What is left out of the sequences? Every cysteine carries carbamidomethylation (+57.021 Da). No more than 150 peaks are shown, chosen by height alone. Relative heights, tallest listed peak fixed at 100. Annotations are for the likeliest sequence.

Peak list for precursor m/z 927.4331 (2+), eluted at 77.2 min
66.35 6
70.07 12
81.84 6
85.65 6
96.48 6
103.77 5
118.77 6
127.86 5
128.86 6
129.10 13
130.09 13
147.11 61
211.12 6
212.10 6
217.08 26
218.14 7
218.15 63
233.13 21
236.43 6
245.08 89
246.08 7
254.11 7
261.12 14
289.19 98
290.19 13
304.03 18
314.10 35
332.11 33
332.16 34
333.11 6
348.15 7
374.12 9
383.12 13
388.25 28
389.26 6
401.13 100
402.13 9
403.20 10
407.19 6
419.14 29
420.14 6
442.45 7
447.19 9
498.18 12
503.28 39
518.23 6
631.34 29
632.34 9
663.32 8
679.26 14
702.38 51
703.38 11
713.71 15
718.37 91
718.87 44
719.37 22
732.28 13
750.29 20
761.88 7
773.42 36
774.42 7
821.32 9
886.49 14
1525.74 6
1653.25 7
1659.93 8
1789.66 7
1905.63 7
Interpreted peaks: 70.07 is imm. P, 129.10 is y1-18, 130.09 is y1-17, 147.11 is y1, 217.08 is a2, 218.15 is y2, 233.13 is int. PY-28, 245.08 is b2, 246.08 is b2 isotope, 261.12 is int. PY, 289.19 is y3, 290.19 is y3 isotope, 314.10 is b3-18, 332.11 is b3, 332.16 is int. PYA, 333.11 is b3 isotope, 348.15 is int. SPY, 388.25 is y4, 389.26 is y4 isotope, 401.13 is b4-18, 402.13 is b4-18 isotope, 403.20 is int. PYAA, 419.14 is b4, 420.14 is b4 isotope, 498.18 is b5-18, 503.28 is y5, 631.34 is y6, 632.34 is y6 isotope, 663.32 is int. PYAAM[Oxidation]L, 679.26 is b6, 702.38 is y7, 703.38 is y7 isotope, 718.37 is y14^2, 718.87 is y14^2 isotope, 719.37 is y14^2 2nd isotope, 732.28 is b7-18, 750.29 is b7, 761.88 is y15^2, 773.42 is y8, 774.42 is y8 isotope, 821.32 is b8, 886.49 is y9
Shortlist:
#1 DESSPYAAM[Oxidation]LAAQDVAAK (confidence 0.99)
Modifications: oxidation on M9
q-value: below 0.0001
Protein: Small subunit ribosomal protein S14 (CNAG_05904, J9VUD6)
Residues: 66-83
Organism: Cryptococcus neoformans
Measured neutral mass: 1852.852 Da
Order not shown by the fragments: D1-E2, P5-Y6

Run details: Species of origin: Cryptococcus neoformans VNI. Conditions of this sample: strain: clinical isolate 2807 (VNI); material: cytoplasmic protein extract of yeast cells; medium: minimal medium. The peptides result from digestion with trypsin. Tandem mass spectra were obtained on Q Exactive HF.